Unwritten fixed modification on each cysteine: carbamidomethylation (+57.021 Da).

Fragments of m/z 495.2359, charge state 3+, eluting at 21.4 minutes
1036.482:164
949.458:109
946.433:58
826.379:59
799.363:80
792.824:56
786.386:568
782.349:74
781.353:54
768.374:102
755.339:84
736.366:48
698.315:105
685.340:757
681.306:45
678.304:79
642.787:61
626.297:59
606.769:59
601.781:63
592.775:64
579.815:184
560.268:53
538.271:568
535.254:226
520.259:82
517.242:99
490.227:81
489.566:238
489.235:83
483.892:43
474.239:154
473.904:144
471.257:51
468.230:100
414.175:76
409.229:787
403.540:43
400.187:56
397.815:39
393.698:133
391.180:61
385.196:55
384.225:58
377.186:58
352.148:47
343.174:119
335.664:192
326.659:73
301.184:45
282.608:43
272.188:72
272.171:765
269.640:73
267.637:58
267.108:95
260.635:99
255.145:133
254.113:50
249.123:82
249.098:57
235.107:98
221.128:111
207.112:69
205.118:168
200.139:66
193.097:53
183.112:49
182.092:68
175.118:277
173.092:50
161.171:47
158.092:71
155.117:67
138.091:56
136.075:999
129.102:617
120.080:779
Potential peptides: {"KATM[Oxidation]SYTFEHPR": 0.99}
Share of listed intensity explained: 77% | Protein: Uncharacterized protein (NVIE_023940, A0A060HNA3) | Organism: Nitrososphaera viennensis | Neutral mass: 1482.686 Da | Stretches of unproven order: none
Peak assignments: 175.118: y1; 272.171: y2; 409.229: y3; 205.118: y3²⁺; 538.271: y4; 269.640: y4²⁺; 685.340: y5; 343.174: y5²⁺; 786.386: y6; 393.698: y6²⁺; 949.458: y7; 1036.482: y8; 642.787: y10²⁺; 678.304: y11²⁺; 200.139: b2; 301.184: b3; 535.254: b5; 698.315: b6; 799.363: b7; 400.187: b7²⁺; 946.433: b8; 606.769: b10²⁺; 158.092: y1-NH3; 255.145: y2-NH3; 520.259: y4-H2O; 260.635: y4-H2O²⁺; 768.374: y6-H2O; 183.112: b2-NH3; 384.225: b4-CH4SO; 471.257: b5-CH4SO; 517.242: b5-H2O; 781.353: b7-H2O; 391.180: b7-H2O²⁺; 473.904: prec-CH4SO³⁺; 489.235: prec-H2O³⁺; 489.566: prec-NH3³⁺; 173.092: AT internal; 221.128: TF-CO internal; 249.098: EH-H2O internal; 249.123: TF internal; 267.108: EH internal; 352.148: SYT internal; 414.175: FEH internal; 120.080: imm(F); 136.075: imm(Y); 474.239: prec-CH4SO³⁺ 13C

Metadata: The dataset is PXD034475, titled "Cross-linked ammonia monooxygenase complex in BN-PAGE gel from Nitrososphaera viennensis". Source species: Nitrososphaera viennensis EN76. Sample details: strain: EN76; material: membrane protein complex (ammonia monooxygenase band); treatment: DSSO cross-linking; medium: freshwater medium with ammonium chloride and pyruvate, continuous culture; extract: DDM membrane extract, BN-PAGE band 7. Digestion of the proteins employed trypsin. Fragmentation was carried out by HCD, with Q Exactive HF as the instrument.